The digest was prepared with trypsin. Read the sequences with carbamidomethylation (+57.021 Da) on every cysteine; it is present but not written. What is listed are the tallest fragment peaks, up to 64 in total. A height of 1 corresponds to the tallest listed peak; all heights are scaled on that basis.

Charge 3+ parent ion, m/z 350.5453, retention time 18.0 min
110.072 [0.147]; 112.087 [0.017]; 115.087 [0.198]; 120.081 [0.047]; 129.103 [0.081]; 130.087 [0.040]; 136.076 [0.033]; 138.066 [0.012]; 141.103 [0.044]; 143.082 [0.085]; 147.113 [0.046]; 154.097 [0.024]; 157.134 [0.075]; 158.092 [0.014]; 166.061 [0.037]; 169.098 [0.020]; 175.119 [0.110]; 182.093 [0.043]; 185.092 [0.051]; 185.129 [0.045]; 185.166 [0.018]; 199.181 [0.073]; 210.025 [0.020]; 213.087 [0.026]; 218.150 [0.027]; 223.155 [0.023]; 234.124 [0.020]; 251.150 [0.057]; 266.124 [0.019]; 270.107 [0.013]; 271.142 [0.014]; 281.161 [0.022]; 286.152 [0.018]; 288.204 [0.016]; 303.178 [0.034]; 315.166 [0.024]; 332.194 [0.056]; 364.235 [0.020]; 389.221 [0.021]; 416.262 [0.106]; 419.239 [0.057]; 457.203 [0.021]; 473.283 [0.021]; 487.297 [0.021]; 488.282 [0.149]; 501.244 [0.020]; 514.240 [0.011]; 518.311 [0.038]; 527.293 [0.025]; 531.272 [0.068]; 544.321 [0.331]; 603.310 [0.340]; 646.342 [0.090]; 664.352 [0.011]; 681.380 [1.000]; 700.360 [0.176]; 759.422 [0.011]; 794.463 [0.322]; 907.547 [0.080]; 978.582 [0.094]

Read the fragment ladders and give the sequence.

Precursor record: m/z 350.5453 | charge 3+ | neutral mass 1048.614 Da.

y-ion series, C-terminus onward, starting at 19.018 (water plus a proton):
y1 175.119: +156.101 = R
y2 303.178: +128.059 = Q
y3 416.262: +113.084 = L/I
y4 544.321: +128.059 = Q
y5 681.380: +137.059 = H
y6 794.463: +113.083 = L/I
y7 907.547: +113.084 = L/I
y8 978.582: +71.035 = A
Step from the final y ion to the whole peptide (MH+): 71.04 = A

It matches AAIIHQLQR, which is 1048.614 Da by calculation. Note that the steps do not separate L from I.

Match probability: 0.99
Peak identities: imm. H at 110.072 | imm. R-NH3 at 112.087 | a_2 at 115.087 | b_2 at 143.082 | int(AI-CO) at 157.134 | y_1-NH3 at 158.092 | y_1 at 175.119 | int(AI) at 185.129 | int(IH-CO) at 223.155 | int(IH) at 251.150 | int(HQ) at 266.124 | y_2-NH3 at 286.152 | y_2 at 303.178 | int(IIH) at 364.235 | y_6-NH3^2 at 389.221 | y_3 at 416.262 | y_4-NH3 at 527.293 | y_4 at 544.321 | y_5-NH3 at 664.352 | y_5 at 681.380 | y_6 at 794.463 | y_7 at 907.547 | y_8 at 978.582